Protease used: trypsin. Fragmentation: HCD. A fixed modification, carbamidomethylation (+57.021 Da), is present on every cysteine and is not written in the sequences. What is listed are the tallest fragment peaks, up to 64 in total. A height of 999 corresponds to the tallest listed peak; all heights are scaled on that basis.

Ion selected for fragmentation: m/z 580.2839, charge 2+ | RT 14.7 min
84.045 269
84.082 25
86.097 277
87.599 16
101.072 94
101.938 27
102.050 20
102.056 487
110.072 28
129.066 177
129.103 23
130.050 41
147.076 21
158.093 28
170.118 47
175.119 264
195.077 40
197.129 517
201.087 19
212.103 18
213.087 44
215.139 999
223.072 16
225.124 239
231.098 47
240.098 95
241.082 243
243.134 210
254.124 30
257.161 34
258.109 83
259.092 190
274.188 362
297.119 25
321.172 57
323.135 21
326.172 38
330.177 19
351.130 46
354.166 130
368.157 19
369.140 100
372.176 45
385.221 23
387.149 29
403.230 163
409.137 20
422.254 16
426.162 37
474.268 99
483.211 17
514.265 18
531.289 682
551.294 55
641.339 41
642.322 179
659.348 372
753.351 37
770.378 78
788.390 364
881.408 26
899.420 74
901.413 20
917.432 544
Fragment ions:
m/z 175.12: y1
m/z 274.19: y2
m/z 403.23: y3
m/z 474.27: y4
m/z 531.29: y5
m/z 659.35: y6
m/z 330.18: y6^2
m/z 788.39: y7
m/z 917.43: y8
m/z 243.13: b2
m/z 372.18: b3
m/z 158.09: y1-17
m/z 257.16: y2-17
m/z 385.22: y3-18
m/z 514.27: y5-17
m/z 641.34: y6-18
m/z 642.32: y6-17
m/z 321.17: y6-18^2
m/z 770.38: y7-18
m/z 899.42: y8-18
m/z 225.12: b2-18
m/z 354.17: b3-18
m/z 483.21: b4-18
m/z 102.06: a1
m/z 215.14: a2
m/z 129.07: int. GA
m/z 201.09: int. AE
m/z 231.10: int. EE-28
m/z 240.10: int. EQ-18
m/z 241.08: int. EE-18
m/z 258.11: int. EQ
m/z 259.09: int. EE
m/z 369.14: int. EEQ-18
m/z 387.15: int. EEQ
m/z 84.05: immonium E-18
m/z 86.10: immonium L/I
m/z 101.07: immonium Q
ID: EIEEQGAEVR, probability 99%
Mods: none; Calculated mass: 1158.5517 Da; Precursor mass error: +1.3 ppm; Share of listed intensity explained: 85%; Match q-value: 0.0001